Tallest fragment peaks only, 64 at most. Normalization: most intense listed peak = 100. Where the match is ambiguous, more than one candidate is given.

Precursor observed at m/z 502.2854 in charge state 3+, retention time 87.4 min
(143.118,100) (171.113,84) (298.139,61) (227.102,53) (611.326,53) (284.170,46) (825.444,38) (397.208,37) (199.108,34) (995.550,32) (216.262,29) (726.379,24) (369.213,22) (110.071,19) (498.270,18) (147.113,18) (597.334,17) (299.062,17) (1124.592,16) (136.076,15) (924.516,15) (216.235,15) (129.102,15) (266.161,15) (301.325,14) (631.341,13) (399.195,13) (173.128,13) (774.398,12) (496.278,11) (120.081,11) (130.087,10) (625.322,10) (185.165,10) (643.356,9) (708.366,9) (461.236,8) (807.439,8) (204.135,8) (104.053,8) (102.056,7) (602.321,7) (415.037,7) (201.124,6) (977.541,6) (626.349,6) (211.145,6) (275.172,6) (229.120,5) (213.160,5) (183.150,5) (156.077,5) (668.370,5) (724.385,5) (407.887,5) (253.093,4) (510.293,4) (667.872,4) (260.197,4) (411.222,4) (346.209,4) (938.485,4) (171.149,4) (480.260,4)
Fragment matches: 102.056 [imm(E)], 110.071 [imm(H)], 129.102 [y1-H2O+], 130.087 [y1-NH3+], 143.118 [a2+], 147.113 [y1+], 171.113 [b2+], 183.150 [internal IP-CO], 185.165 [internal VI-CO], 199.108 [internal PE-CO], 201.124 [internal VE-CO], 211.145 [internal IP], 213.160 [internal VI], 227.102 [internal PE], 229.120 [internal VE], 253.093 [internal DH], 266.161 [y2-H2O+], 284.170 [y2+], 298.139 [internal PEA], 397.208 [internal PEAV], 399.195 [y3+], 407.887 [y11+++], 411.222 [internal IPEA], 480.260 [y4-H2O+], 496.278 [precursor-H2O+++], 498.270 [y4+], 510.293 [b5+], 597.334 [y5+], 602.321 [y11-H2O++], 611.326 [y11++], 625.322 [internal PEAVVE], 667.872 [y12++], 668.370 [y12++ iso1], 708.366 [y6-H2O+], 726.379 [y6+], 807.439 [y7-H2O+], 825.444 [y7+], 924.516 [y8+], 977.541 [y9-H2O+], 995.550 [y9+], 1124.592 [y10+]
Call: AVIPEAVVEVVDHK
Match probability: 0.99
Modifications: none
Calculated monoisotopic mass: 1503.8297 Da
Precursor error: +3.1 ppm
Cleavages seen: 12 of 13
Protein: Protein arginine N-methyltransferase 3 (Prmt3, Q922H1)
Species: Mus musculus
Another precursor seems to contribute: EMRILMVGLDAAGK/3 at m/z 501.94, with 204.135 [y2+], 275.172 [y3+], 346.209 [y4+], 461.236 [y5+], 631.341 [y7+], 643.356 [b5+], 774.398 [b6+]

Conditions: organism=Mus musculus. Recorded for this sample: strain: C57BL/10J; extract: SDS lysate, MED FASP LysC and trypsin digest. Proteins were proteolysed with trypsin. Instrument used: Q Exactive HF. Fragmentation used: HCD.